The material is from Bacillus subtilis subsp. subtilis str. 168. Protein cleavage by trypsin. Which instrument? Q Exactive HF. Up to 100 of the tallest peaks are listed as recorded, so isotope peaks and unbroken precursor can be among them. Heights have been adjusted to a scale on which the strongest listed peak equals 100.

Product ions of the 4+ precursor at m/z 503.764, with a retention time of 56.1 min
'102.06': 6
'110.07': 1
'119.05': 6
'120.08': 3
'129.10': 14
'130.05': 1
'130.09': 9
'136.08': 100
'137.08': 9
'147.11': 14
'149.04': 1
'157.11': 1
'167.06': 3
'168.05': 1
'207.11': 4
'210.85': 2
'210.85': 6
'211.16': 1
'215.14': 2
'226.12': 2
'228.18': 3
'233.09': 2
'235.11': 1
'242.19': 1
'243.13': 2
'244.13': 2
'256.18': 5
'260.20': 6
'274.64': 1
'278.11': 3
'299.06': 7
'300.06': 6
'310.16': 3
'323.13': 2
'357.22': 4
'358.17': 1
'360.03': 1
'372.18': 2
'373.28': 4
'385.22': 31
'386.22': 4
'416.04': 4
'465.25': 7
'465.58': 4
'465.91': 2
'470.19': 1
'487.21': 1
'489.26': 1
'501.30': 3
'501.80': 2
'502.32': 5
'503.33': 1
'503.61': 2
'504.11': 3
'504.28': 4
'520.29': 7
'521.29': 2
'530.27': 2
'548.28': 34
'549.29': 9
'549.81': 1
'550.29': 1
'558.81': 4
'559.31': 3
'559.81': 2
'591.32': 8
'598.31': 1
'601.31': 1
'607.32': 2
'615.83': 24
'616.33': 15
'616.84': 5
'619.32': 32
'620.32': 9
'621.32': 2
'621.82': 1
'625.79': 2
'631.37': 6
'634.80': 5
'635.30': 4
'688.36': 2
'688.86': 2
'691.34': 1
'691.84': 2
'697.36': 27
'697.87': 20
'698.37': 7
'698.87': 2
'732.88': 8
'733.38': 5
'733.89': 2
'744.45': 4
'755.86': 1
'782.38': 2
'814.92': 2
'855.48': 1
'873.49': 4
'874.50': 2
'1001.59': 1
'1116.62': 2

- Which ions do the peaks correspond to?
  y1 +K 147.11
y2 +L 260.20
y3 +L 373.28
y5 +EE 631.37
y6 +L 744.45
y7 +E 873.49
y8 +K 1001.59
y8 2+ 501.30
y9 +D 1116.62
y9 2+ 558.81
y10 2+ +N 615.83
y11 2+ +Y 697.36
y11 3+ 465.25
y12 2+ +A 732.88
b2 +RV 256.18
b3 +E 385.22
b4 +Y 548.28
b4 2+ 274.64
b5 +A 619.32
b5 2+ 310.16
b6 +Y 782.38
b10 2+ 634.80
b11 2+ +L 691.34
b12 2+ +E 755.86
y1-H2O 129.10
y1-NH3 130.09
y2-H2O 242.19
y7-H2O 855.48
y9-H2O 2+ 549.81
y10-NH3 2+ 607.32
y11-H2O 2+ 688.36
b2-NH3 2+ 120.08
b4-H2O 530.27
b5-H2O 601.31
b10-H2O 2+ 625.79
a2 228.18
a3 357.22
a4 520.29
a5 591.32
internal YA-CO 207.11
internal EL-CO 215.14
internal YA 235.11
internal EL 243.13
internal DK 244.13
internal YN 278.11
internal NDK 358.17
internal ELE 372.18
internal NDKE 487.21
imm. E 102.06
imm. Y 136.08
imm. Y iso1 137.08
b3 iso1 386.22
y11 3+ iso1 465.58
y11 3+ iso2 465.91
y8 2+ iso1 501.80
a4 iso1 521.29
b4 iso1 549.29
b4 iso2 550.29
y9 2+ iso1 559.31
y9 2+ iso2 559.81
y10 2+ iso1 616.33
y10 2+ iso2 616.84
b5 iso1 620.32
b5 iso2 621.32
b10 2+ iso1 635.30
y11-H2O 2+ iso1 688.86
b11 2+ iso1 691.84
y11 2+ iso1 697.87
y11 2+ iso2 698.37
y11 2+ iso3 698.87
y12 2+ iso1 733.38
y12 2+ iso2 733.89
y7 iso1 874.50

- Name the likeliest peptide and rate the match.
  RVEYAYNDKELEELLK
Chance of being right: 0.99
Alternative assignments: n/a